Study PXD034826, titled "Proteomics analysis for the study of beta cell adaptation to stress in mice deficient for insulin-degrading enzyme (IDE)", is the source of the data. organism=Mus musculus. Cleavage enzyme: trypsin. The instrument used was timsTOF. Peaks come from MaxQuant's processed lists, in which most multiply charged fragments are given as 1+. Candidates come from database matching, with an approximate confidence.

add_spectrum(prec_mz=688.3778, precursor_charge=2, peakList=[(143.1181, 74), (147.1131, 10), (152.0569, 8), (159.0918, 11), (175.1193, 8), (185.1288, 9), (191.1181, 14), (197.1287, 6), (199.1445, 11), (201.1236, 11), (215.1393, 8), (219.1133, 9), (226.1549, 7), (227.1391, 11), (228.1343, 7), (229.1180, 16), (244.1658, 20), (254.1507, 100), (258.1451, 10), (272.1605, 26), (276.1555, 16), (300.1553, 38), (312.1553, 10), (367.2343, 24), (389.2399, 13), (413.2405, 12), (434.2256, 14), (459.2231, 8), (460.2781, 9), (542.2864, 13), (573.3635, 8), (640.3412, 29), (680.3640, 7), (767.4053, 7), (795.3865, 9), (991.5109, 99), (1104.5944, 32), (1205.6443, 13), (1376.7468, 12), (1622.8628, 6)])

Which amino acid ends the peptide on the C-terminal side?
Lysine, K.

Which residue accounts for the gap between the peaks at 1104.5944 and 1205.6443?
For a gap of 101.0499, the match is threonine (T), with residue mass 101.0477.

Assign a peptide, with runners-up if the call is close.
- (+57.02)-ITLPVDFVTADK 85%
- none of these 15%

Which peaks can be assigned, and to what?
b2-H2O at 254.1507, y9 at 991.5109, a1 at 143.1181, y10 at 1104.5944, b2 at 272.1605, b3-H2O at 367.2343, a2 at 244.1658, y4 at 434.2256, y11 at 1205.6443, int VT at 201.1236, int PVD at 312.1553, y1 at 147.1131, y7 at 795.3865, int PVDF at 459.2231, int TL at 215.1393, y6 at 680.3640, int PV at 197.1287